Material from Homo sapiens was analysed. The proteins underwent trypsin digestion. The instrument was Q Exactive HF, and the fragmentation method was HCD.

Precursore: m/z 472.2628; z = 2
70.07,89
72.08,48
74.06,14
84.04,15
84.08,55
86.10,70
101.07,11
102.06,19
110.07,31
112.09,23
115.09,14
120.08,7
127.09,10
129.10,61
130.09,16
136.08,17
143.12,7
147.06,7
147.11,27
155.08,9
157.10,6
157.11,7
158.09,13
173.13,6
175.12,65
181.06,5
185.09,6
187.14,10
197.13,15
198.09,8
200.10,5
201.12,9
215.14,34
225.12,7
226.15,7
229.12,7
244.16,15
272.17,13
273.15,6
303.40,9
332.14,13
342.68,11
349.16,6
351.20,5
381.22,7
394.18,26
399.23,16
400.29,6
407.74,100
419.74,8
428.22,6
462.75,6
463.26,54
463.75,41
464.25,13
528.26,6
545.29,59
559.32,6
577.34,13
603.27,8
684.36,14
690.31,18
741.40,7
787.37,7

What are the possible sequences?
EIRPVC[Propionamide]R (fairly high)

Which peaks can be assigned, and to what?
| m/z | ion |
|---|---|
| 407.74 | y6++ |
| 70.07 | immonium P |
| 86.10 | immonium L/I |
| 175.12 | y1+ |
| 545.29 | y4+ |
| 463.26 | parent-H2O++ |
| 72.08 | immonium V |
| 463.75 | parent-NH3++ |
| 215.14 | a2+ |
| 112.09 | immonium R-NH3 |
| 102.06 | a1+ |
| 399.23 | b3+ |
| 197.13 | int. PV |
| 84.04 | immonium E-H2O |
| 684.36 | y5-NH3+ |
| 332.14 | y2-NH3+ |
| 158.09 | y1-NH3+ |
| 577.34 | b5-H2O+ |
| 342.68 | y5-NH3++ |
| 381.22 | b3-H2O+ |
| 225.12 | b2-H2O+ |
| 157.11 | y1-H2O+ |
| 349.16 | y2+ |
| 273.15 | y4++ |
| 528.26 | y4-NH3+ |
| 351.20 | y5++ |

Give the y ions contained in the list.
y1, y2, y4, y5 and y6.